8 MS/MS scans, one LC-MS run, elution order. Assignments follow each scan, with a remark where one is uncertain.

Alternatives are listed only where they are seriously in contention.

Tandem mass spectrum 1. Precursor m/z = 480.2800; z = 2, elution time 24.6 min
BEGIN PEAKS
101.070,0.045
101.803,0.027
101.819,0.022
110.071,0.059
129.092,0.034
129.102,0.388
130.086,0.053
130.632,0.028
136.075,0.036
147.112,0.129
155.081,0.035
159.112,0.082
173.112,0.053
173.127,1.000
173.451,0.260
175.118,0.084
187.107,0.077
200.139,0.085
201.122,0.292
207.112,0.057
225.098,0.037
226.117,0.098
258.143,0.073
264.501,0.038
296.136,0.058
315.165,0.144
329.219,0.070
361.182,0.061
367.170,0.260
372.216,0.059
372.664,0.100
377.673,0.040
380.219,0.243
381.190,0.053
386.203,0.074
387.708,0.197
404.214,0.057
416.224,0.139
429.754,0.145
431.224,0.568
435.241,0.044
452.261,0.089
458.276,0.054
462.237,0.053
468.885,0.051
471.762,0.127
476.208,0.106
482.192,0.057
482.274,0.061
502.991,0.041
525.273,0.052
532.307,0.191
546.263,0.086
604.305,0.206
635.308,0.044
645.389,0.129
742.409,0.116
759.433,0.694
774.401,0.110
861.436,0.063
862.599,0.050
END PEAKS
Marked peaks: 147.112 y1 +K | 404.214 y3 +QE | 532.307 y4 +K | 645.389 y5 +L | 759.433 y6 +N | 380.219 y6^2+ | 429.754 y7^2+ +V | 201.122 b2 +TV | 315.165 b3 +N | 129.102 y1-18 | 130.086 y1-17 | 258.143 y2-18 | 386.203 y3-18 | 742.409 y6-17 | 173.127 a2 | 471.762 prec-17^2+ | 101.070 imm. Q
Likeliest peptide: TVNLKQEK (secure)

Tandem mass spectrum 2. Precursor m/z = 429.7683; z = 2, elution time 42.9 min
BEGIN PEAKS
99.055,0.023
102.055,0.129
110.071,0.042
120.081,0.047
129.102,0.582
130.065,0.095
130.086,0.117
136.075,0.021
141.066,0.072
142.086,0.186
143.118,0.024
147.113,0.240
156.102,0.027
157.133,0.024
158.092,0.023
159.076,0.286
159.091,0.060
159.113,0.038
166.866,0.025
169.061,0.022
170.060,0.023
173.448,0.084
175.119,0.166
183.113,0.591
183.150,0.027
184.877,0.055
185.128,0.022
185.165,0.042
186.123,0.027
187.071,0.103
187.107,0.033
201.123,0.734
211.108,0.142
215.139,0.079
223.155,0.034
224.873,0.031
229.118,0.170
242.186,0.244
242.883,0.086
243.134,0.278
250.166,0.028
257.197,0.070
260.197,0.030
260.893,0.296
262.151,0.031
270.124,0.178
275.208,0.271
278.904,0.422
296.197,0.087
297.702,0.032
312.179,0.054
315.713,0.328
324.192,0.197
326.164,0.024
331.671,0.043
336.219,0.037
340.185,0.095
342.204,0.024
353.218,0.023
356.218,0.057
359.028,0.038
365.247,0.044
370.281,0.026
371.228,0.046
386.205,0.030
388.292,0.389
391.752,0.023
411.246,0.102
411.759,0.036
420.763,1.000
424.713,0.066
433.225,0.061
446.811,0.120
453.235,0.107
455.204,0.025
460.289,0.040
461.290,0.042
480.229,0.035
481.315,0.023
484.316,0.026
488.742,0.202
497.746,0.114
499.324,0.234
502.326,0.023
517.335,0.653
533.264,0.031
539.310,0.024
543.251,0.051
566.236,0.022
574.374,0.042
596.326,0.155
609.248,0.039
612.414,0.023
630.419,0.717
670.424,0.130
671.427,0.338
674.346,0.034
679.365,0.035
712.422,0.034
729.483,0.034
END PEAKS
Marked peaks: 147.113 y1 +K | 275.208 y2 +K | 388.292 y3 +L | 517.335 y4 +E | 630.419 y5 +I | 315.713 y5^2+ | 729.483 y6 +V | 365.247 y6^2+ | 229.118 b2 +EV | 342.204 b3 +I | 712.422 b6 +ELK | 129.102 y1-18 | 130.086 y1-17 | 257.197 y2-18 | 370.281 y3-18 | 499.324 y4-18 | 250.166 y4-18^2+ | 612.414 y5-18 | 211.108 b2-18 | 324.192 b3-18 | 453.235 b4-18 | 102.055 a1 | 201.123 a2 | 420.763 prec-18^2+ | 215.139 internal IE-28 | 242.186 internal LK | 243.134 internal IE | 353.218 internal ELK-18 | 356.218 internal IEL | 371.228 internal ELK | 484.316 internal IELK
Likeliest peptide: EVIELKK (probable)

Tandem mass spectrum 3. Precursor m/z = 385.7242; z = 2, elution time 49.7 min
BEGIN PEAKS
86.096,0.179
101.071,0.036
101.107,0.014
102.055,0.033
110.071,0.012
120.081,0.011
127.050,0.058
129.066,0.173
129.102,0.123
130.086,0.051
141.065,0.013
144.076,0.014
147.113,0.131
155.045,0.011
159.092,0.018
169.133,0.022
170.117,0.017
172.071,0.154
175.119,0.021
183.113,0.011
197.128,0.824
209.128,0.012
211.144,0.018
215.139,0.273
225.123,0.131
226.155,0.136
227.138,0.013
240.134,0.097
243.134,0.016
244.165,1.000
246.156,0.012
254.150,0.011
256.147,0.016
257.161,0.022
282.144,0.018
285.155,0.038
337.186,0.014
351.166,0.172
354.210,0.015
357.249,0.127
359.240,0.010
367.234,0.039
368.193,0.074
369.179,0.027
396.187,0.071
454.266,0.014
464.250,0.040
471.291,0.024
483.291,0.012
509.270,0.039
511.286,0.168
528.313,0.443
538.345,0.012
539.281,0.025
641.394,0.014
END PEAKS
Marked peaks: 147.113 y1 +K | 244.165 y2 +P | 357.249 y3 +I | 471.291 y4 +N | 528.313 y5 +G | 641.394 y6 +I | 243.134 b2 +EI | 129.102 y1-18 | 130.086 y1-17 | 226.155 y2-18 | 227.138 y2-17 | 454.266 y4-17 | 511.286 y5-17 | 256.147 y5-17^2+ | 225.123 b2-18 | 282.144 b3-18 | 396.187 b4-18 | 509.270 b5-18 | 102.055 a1 | 215.139 a2 | 144.076 internal GN-28 | 172.071 internal GN | 211.144 internal IP | 285.155 internal IGN | 86.096 imm. L/I | 101.107 imm. K
Likeliest peptide: EIGNIPK (secure)

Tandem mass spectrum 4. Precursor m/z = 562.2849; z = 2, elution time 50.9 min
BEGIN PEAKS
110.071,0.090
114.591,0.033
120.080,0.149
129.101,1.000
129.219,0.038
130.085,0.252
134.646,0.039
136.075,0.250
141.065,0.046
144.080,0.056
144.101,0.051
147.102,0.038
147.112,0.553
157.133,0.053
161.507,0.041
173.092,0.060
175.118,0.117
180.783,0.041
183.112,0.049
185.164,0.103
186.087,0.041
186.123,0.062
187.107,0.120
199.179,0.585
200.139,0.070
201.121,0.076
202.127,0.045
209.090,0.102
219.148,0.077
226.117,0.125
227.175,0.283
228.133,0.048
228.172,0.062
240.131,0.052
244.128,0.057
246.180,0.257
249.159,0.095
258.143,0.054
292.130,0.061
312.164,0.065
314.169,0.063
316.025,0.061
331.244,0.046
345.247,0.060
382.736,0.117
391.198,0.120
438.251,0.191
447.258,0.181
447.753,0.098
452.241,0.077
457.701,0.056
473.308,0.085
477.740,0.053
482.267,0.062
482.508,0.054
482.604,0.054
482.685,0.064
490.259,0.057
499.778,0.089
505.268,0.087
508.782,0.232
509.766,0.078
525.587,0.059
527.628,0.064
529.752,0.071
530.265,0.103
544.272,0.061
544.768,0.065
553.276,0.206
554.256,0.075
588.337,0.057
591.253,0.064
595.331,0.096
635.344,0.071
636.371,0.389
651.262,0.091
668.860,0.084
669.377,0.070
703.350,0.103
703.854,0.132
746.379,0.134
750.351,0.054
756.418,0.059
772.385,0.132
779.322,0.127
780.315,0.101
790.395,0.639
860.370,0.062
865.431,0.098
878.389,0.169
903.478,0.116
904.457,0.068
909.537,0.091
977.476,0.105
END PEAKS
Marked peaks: 147.112 y1 +K | 246.180 y2 +V | 345.247 y3 +V | 292.130 b2 +QY | 779.322 b7 | 878.389 b8 +V | 977.476 b9 +V | 129.101 y1-18 | 130.085 y1-17 | 228.172 y2-18 | 860.370 b8-18 | 553.276 prec-18^2+ | 136.075 imm. Y
Likeliest peptide: QYGVSDEVVK (outside chance)

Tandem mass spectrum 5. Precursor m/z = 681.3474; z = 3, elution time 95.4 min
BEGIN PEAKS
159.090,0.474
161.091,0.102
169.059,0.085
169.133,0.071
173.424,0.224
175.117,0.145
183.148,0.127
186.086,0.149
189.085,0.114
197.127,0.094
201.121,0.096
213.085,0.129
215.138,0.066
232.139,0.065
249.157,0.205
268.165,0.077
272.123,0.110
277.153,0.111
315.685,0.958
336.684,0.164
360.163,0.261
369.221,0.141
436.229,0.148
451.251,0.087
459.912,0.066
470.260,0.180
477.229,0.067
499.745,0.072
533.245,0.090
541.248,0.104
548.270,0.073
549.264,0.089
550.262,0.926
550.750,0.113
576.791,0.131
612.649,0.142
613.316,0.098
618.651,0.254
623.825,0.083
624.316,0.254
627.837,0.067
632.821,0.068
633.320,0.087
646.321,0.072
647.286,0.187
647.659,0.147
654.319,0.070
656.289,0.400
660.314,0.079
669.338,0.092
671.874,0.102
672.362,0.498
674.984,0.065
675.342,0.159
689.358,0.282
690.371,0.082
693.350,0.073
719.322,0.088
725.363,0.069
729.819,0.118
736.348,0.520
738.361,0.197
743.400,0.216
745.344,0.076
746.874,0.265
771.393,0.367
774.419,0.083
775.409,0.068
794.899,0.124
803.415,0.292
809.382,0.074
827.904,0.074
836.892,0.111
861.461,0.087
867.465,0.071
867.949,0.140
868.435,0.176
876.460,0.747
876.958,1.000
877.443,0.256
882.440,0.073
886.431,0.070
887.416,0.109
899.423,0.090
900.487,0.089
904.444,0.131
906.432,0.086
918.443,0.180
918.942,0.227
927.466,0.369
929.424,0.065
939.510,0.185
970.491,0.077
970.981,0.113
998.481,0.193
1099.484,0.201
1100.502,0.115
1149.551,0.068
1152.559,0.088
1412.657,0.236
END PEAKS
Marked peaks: 175.117 y1 +R | 232.139 y2 +G | 315.685 y5^2+ +LRE | 451.251 y7^2+ +RD | 632.821 y10^2+ +YAE | 689.358 y11^2+ +I | 746.874 y12^2+ +D | 803.415 y13^2+ +L | 876.958 y14^2+ +F | 927.466 y15^2+ +T | 618.651 y15^3+ | 970.981 y16^2+ +S | 647.659 y16^3+ | 189.085 b2 +TS | 1412.657 b12 | 623.825 y10-18^2+ | 624.316 y10-17^2+ | 738.361 y12-17^2+ | 794.899 y13-17^2+ | 867.949 y14-18^2+ | 868.435 y14-17^2+ | 272.123 b3-18 | 161.091 a2 | 675.342 prec-18^3+ | 477.229 internal TFLD | 633.320 y10^2+ M+1
Likeliest peptide: TSTFLDIYAERDLREGR (uncertain) / TSTFIDIYAERDLREGR (uncertain)
The I/L forms fit the peaks equally well.

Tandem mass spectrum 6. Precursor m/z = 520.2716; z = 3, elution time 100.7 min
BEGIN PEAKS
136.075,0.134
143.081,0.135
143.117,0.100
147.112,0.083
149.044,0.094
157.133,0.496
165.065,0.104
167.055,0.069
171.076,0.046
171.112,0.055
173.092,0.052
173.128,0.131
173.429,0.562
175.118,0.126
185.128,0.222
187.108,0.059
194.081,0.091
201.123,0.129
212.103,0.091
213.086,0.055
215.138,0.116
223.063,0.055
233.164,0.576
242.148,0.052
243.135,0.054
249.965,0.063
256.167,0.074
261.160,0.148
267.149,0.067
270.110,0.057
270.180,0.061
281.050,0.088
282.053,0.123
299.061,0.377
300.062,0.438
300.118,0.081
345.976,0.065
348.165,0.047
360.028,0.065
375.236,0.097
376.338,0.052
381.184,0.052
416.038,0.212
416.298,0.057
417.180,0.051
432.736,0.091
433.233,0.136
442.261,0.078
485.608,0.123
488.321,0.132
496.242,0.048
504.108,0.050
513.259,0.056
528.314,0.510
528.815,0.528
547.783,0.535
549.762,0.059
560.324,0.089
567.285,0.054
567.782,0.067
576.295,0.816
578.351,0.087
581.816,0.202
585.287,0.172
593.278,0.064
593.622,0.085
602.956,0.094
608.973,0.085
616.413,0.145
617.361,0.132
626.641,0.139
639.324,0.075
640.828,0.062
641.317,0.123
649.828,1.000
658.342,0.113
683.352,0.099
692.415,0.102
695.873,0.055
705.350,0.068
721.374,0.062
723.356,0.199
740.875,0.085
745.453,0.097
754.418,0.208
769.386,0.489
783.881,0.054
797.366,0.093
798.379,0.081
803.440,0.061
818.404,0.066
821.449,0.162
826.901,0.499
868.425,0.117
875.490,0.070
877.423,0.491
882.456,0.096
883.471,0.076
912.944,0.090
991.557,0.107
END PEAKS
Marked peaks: 175.118 y1 +R | 375.236 y3 +SI | 488.321 y4 +L | 617.361 y5 +E | 754.418 y6 +H | 547.783 y9^2+ +PDQ | 576.295 y10^2+ +G | 649.828 y11^2+ +F | 723.356 y12^2+ +F | 261.160 b2 +LF | 432.736 y7-18^2+ | 433.233 y7-17^2+ | 567.285 y10-18^2+ | 567.782 y10-17^2+ | 640.828 y11-18^2+ | 641.317 y11-17^2+ | 233.164 a2 | 270.110 internal GPD | 417.180 internal FGPD
Likeliest peptide: LFFGPDQHELSIR (secure)

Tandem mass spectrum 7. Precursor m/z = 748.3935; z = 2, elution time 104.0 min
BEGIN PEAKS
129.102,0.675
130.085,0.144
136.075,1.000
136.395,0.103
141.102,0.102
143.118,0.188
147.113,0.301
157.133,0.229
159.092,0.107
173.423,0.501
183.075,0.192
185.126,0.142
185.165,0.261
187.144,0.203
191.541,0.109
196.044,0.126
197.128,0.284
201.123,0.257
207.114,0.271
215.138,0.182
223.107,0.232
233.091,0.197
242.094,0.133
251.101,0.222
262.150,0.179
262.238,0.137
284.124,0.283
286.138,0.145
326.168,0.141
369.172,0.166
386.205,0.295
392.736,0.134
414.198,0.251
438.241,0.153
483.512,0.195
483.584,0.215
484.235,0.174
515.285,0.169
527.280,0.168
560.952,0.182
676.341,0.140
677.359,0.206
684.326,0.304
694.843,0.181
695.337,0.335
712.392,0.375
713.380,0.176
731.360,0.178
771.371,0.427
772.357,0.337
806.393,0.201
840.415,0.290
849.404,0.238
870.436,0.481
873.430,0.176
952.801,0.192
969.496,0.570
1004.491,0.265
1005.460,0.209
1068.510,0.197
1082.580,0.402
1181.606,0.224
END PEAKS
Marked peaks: 147.113 y1 +K | 684.326 y5 | 771.371 y6 +S | 870.436 y7 +V | 969.496 y8 +V | 1082.580 y9 +L | 414.198 b5 | 527.280 b6 +L | 129.102 y1-18 | 130.085 y1-17 | 386.205 a5 | 286.138 internal DGL | 136.075 imm. Y
Likeliest peptide: GADGLLVVSPYYNK (probable)

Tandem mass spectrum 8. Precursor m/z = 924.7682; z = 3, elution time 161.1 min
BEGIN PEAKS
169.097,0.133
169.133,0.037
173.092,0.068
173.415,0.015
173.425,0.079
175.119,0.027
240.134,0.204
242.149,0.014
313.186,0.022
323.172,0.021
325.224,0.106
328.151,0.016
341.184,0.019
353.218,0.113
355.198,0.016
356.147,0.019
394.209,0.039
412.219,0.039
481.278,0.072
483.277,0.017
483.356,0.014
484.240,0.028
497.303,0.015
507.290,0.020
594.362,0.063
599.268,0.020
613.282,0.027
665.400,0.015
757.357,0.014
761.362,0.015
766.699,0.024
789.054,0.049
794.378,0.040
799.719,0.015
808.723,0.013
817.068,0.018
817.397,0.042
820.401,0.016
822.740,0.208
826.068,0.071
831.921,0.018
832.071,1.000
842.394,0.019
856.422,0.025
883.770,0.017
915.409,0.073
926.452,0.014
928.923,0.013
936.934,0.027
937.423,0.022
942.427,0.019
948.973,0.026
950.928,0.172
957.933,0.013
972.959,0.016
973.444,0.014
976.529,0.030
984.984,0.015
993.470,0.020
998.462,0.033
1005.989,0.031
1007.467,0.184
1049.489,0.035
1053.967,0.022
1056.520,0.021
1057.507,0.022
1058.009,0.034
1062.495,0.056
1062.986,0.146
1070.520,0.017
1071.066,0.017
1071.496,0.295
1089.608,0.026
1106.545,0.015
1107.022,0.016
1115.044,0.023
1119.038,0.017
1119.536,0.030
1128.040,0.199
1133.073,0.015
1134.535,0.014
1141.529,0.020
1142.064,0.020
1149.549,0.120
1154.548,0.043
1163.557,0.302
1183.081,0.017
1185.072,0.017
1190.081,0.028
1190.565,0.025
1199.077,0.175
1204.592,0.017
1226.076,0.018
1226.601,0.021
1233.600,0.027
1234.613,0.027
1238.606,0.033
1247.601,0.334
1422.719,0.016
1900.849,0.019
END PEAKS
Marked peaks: none
Likeliest peptide: no reliable match

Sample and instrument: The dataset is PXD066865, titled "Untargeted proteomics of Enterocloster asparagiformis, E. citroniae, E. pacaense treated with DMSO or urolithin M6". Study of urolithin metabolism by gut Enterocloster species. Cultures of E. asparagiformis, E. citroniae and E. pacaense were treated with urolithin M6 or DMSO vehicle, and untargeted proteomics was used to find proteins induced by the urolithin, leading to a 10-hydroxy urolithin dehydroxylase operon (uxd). Anaerobic cultures treated 4 h with 50 µM urolithin M6 or DMSO; cells pelleted, PBS-washed, sonicated in Tris/NaCl lysis buffer with protease inhibitors; soluble proteins analysed by untargeted LC-MS/MS on an Orbitrap Fusion. The sample: material: cell lysate; treatment: vehicle (DMSO); time: 4 h. The protease used was trypsin. The mass spectrometer was Orbitrap Fusion.